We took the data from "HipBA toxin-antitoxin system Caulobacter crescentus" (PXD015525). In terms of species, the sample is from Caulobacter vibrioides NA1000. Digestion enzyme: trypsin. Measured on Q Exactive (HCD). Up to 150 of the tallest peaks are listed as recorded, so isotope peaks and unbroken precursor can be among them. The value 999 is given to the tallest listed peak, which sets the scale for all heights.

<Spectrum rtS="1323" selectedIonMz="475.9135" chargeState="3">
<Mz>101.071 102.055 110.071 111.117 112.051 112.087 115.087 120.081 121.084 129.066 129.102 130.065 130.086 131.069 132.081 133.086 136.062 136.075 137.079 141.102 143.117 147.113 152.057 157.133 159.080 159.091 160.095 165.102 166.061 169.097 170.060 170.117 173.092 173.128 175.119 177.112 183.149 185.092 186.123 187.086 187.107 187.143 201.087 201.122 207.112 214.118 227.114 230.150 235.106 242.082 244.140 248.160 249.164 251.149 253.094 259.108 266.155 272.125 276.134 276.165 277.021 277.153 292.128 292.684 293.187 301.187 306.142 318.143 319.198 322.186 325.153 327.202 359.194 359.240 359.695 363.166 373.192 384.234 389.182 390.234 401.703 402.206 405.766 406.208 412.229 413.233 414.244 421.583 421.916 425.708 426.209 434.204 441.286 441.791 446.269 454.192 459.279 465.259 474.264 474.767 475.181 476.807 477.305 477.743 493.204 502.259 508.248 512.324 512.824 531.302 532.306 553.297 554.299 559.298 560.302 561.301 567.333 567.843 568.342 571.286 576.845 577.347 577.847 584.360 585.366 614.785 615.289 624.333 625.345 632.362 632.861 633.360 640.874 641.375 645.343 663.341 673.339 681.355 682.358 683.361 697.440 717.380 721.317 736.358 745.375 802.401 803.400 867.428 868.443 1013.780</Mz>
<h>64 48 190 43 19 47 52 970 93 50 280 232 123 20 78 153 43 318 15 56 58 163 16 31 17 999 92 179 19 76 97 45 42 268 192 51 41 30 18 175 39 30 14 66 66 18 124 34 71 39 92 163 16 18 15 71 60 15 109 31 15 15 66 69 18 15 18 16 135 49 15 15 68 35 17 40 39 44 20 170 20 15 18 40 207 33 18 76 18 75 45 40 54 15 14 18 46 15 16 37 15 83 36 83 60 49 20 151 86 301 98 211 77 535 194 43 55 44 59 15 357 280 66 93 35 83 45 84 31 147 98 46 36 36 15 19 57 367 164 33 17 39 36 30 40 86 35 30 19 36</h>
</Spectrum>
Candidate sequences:
- SRPAFWGAYAATK: almost certain
Elemental formula: C67H96N18O17 | Precursor error: -1.0 ppm | Explained intensity: 56% | Cleavages seen: 10 of 12 | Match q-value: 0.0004 | Protein: Short chain dehydrogenase (CCNA_01728, A0A0H3C836) | Location: 154-166 | Organism: Caulobacter vibrioides
Fragment assignments:
- internal GA-CO, 101.071
- imm R-NH3, 112.087
- imm F, 120.081
- imm F iso1, 121.084
- internal GA, 129.066
- y1-H2O, 129.102
- y1-NH3, 130.086
- imm Y, 136.075
- imm Y iso1, 137.079
- internal PA-CO, 141.102
- y1, 147.113
- imm W, 159.091
- imm W iso1, 160.095
- internal PA, 169.097
- internal AT, 173.092
- y4-NH3^2, 187.107
- internal AY-CO, 207.112
- b2-NH3, 227.114
- y2-H2O, 230.150
- internal AY, 235.106
- b2, 244.140
- y2, 248.160
- y2 iso1, 249.164
- y5^2, 277.153
- internal GAY, 292.128
- y3-H2O, 301.187
- internal AYA, 306.142
- y3, 319.198
- internal GAYA, 363.166
- b6^2, 373.192
- a4, 384.234
- y4, 390.234
- b7^2, 401.703
- b7^2 iso1, 402.206
- b4, 412.229
- b4 iso1, 413.233
- y8-NH3^2, 425.708
- y8-NH3^2 iso1, 426.209
- a5, 531.302
- a5 iso1, 532.306
- y5, 553.297
- y5 iso1, 554.299
- b5, 559.298
- b5 iso1, 560.302
- b5 iso2, 561.301
- y6, 624.333
- y7-H2O, 663.341
- y7, 681.355
- y7 iso1, 682.358
- y7 iso2, 683.361
- a6, 717.380
- b6, 745.375
- b7, 802.401
- b7 iso1, 803.400
- y8, 867.428